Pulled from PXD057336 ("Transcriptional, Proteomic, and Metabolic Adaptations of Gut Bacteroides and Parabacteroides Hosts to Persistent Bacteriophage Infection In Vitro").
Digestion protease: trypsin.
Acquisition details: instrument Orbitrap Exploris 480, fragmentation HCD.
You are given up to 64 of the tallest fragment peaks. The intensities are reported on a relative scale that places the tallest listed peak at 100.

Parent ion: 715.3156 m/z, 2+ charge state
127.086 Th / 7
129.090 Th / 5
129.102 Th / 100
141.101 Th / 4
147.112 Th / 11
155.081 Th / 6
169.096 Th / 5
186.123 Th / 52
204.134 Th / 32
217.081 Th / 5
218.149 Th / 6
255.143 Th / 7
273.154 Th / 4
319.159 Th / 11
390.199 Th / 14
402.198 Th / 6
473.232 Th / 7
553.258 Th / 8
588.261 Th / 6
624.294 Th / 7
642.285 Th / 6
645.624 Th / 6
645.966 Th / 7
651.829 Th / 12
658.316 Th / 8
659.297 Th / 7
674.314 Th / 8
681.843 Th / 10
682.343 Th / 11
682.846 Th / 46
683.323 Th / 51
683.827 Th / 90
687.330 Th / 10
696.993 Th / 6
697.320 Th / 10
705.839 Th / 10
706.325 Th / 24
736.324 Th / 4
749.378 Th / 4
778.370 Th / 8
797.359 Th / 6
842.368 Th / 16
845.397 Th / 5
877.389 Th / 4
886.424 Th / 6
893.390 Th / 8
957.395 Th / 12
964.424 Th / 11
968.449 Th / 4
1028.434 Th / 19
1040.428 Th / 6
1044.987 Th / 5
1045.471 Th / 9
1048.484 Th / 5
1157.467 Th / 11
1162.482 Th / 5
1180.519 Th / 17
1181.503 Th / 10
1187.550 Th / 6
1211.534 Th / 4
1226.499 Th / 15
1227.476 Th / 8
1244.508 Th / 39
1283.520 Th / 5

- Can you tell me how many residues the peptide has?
  Length: 14 residues.

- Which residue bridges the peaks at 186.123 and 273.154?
  The observed gap, 87.031, agrees with the residue mass of serine (S), 87.032.

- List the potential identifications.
    GKSEADAM(ox)AYADGK 99%

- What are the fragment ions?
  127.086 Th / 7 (?)
129.090 Th / 5 (?)
129.102 Th / 100 (y(1)-H2O)
141.101 Th / 4 (?)
147.112 Th / 11 (y(1))
155.081 Th / 6 (?)
169.096 Th / 5 (b(2)-NH3)
186.123 Th / 52 (b(2))
204.134 Th / 32 (y(2))
217.081 Th / 5 (?)
218.149 Th / 6 (?)
255.143 Th / 7 (b(3)-H2O)
273.154 Th / 4 (b(3))
319.159 Th / 11 (y(3))
390.199 Th / 14 (y(4))
402.198 Th / 6 (b(4))
473.232 Th / 7 (b(5))
553.258 Th / 8 (y(5))
588.261 Th / 6 (b(6))
624.294 Th / 7 (y(6))
642.285 Th / 6 (?)
645.624 Th / 6 (?)
645.966 Th / 7 (?)
651.829 Th / 12 (?)
658.316 Th / 8 (?)
659.297 Th / 7 (b(7))
674.314 Th / 8 (?)
681.843 Th / 10 (?)
682.343 Th / 11 (?)
682.846 Th / 46 (?)
683.323 Th / 51 (?)
683.827 Th / 90 (?)
687.330 Th / 10 (?)
696.993 Th / 6 (?)
697.320 Th / 10 (?)
705.839 Th / 10 (?)
706.325 Th / 24 (?)
736.324 Th / 4 (?)
749.378 Th / 4 (?)
778.370 Th / 8 (y(8)-CH4SO)
797.359 Th / 6 (?)
842.368 Th / 16 (y(8))
845.397 Th / 5 (?)
877.389 Th / 4 (?)
886.424 Th / 6 (?)
893.390 Th / 8 (?)
957.395 Th / 12 (y(9))
964.424 Th / 11 (?)
968.449 Th / 4 (?)
1028.434 Th / 19 (y(10))
1040.428 Th / 6 (b(10))
1044.987 Th / 5 (?)
1045.471 Th / 9 (?)
1048.484 Th / 5 (?)
1157.467 Th / 11 (y(11))
1162.482 Th / 5 (?)
1180.519 Th / 17 (?)
1181.503 Th / 10 (?)
1187.550 Th / 6 (?)
1211.534 Th / 4 (?)
1226.499 Th / 15 (b(12))
1227.476 Th / 8 (y(12)-NH3)
1244.508 Th / 39 (y(12))
1283.520 Th / 5 (b(13))

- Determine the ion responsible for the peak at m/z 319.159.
  The ion observed at m/z 319.159 is y(3). It represents the last 3 residues (DGK), charge 1+.